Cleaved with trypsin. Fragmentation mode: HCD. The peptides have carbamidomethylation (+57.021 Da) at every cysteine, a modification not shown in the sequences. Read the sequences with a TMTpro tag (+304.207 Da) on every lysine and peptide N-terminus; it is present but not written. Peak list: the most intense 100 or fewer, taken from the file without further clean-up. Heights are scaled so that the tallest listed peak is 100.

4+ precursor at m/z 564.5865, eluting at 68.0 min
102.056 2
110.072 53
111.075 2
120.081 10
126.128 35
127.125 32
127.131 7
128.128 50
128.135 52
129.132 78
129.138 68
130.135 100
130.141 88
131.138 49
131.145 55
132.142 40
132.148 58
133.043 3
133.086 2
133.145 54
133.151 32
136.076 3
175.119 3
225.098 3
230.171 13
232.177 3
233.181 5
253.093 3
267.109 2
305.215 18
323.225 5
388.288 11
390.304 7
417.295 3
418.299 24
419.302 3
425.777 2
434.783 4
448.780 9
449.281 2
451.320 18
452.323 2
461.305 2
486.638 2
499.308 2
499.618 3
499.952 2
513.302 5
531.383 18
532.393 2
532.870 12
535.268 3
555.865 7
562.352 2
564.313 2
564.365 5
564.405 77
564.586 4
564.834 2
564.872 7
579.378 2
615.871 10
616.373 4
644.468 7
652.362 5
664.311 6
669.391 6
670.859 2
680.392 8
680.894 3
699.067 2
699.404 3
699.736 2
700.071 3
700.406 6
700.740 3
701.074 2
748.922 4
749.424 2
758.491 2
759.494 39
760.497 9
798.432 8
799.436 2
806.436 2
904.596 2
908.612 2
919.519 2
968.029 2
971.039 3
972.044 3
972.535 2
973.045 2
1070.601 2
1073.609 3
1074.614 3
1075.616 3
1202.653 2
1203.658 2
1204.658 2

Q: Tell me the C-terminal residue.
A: Lysine, symbol K.

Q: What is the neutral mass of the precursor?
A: Result 2254.317 Da; calc: (m/z − 1.00728) × 4.

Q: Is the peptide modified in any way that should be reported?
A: Yes, the peptide is modified: dioxidation on W9.

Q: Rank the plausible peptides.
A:
1) ILLDHEKEW(diox)K (confidence 90%)

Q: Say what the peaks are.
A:
  102.056 imm(E)
  110.072 imm(H)
  111.075 imm(H) 13C
  126.128 reporter
  127.125 reporter
  127.131 reporter
  128.128 reporter
  128.135 reporter
  129.132 reporter
  129.138 reporter
  130.135 reporter
  130.141 reporter
  131.138 reporter
  131.145 reporter
  132.142 reporter
  132.148 reporter
  133.145 reporter
  133.151 reporter
  225.098 internal-DH-CO
  253.093 internal-DH
  267.109 internal-HE
  305.215 cleaved tag
  390.304 a1
  418.299 b1
  419.302 b1 13C
  448.780 b5 2+
  449.281 b5 2+ 13C
  451.320 y1
  452.323 y1 13C
  486.638 b7 3+
  499.618 y6 3+
  499.952 y6 3+ 13C
  513.302 b6 2+
  531.383 b2
  562.352 internal-EK
  564.586 precursor 4+
  564.834 precursor 4+ 13C
  615.871 y4 2+
  616.373 y4 2+ 13C
  644.468 b3
  652.362 y2-NH3
  669.391 y2
  680.392 y5 2+
  680.894 y5 2+ 13C
  748.922 y6 2+
  749.424 y6 2+ 13C
  759.494 b4
  760.497 b4 13C
  798.432 y3
  799.436 y3 13C
  806.436 y7 2+
  919.519 y9 2+

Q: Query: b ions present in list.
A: b1, b2, b3, b4, b5, b6 and b7.